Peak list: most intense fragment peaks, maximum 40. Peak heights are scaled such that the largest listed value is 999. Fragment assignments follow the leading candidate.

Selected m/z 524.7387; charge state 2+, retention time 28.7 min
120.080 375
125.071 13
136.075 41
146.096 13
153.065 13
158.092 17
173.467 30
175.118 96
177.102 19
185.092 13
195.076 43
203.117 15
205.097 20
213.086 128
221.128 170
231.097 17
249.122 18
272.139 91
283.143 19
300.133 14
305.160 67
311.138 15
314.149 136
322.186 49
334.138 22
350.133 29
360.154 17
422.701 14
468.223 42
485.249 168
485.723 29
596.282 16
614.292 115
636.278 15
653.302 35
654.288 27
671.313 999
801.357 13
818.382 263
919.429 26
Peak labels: y1 +R 175.12, y2 +F 322.19, y3 +Y 485.25, y4 +E 614.29, y5 +G 671.31, y6 +F 818.38, y7 +T 919.43, b2 +[+42.0106]-ST 231.10, y1-NH3 158.09, y2-NH3 305.16, y3-NH3 468.22, y4-H2O 596.28, y5-H2O 653.30, y5-NH3 654.29, y6-NH3 801.36, b2-H2O 213.09, b3-H2O 360.15, int(FG-CO) 177.10, int(FG) 205.10, int(TF-CO) 221.13, int(TF) 249.12, int(YF-CO) 283.14, int(YF) 311.14, int(FGE) 334.14, int(GEY) 350.13, F immonium 120.08, Y immonium 136.08
First choice: [+42.0106]-STFGEYFR
How sure: firm
Could also be: none
Modified residues: acetylation on the N-terminus
Molecular formula: C49H65N11O15
Monoisotopic mass: 1047.4662 Da
Error: -3.2 ppm
Protein: Chorismate synthase (CTHT_0015480, G0S202)
Protein positions: 2-9
Protein's organism: Chaetomium thermophilum
Neutral mass: 1047.463 Da

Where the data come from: Sample species: Thermochaetoides thermophila. Recorded for this sample: strain: CGMCC 3.17990; material: mycelium; medium: CCM medium; time: 3 days growth; temperature: 30, 50 and 55 °C mixed in one TMT set; fraction: 14. Proteolytic enzyme: trypsin. Data were collected with HCD fragmentation on Q Exactive Plus.